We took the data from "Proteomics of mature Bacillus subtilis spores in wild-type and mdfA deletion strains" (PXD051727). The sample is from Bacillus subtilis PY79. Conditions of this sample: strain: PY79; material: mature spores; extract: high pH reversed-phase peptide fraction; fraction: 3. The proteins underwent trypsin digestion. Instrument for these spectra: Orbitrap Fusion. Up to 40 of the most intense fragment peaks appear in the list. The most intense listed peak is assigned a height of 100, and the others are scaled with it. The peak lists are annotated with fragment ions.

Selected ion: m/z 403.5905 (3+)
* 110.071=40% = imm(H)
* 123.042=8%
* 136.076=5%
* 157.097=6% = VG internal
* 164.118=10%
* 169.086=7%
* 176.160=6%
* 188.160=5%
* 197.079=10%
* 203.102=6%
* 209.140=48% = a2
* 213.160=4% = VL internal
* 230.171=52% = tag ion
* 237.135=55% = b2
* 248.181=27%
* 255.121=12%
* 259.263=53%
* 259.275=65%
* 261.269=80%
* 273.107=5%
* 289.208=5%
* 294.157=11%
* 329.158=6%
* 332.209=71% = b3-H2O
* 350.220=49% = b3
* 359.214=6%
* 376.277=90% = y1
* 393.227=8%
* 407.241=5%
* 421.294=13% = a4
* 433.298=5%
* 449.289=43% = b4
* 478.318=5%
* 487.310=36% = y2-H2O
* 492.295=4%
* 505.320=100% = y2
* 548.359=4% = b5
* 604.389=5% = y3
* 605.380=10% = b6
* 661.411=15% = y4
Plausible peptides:
1. HVLVVGVEK(+229.16)	0.99
Elemental formula: C53[13C]4H98N13[15N]O14
Theoretical neutral mass: 1207.7491 Da
Bond coverage: 7 of 8
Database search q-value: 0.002
Protein match: Beta-ketoacyl-[acyl-carrier-protein] synthase III 1 (fabHA, O34746)
Residues: 133-141
Neutral mass: 1207.750 Da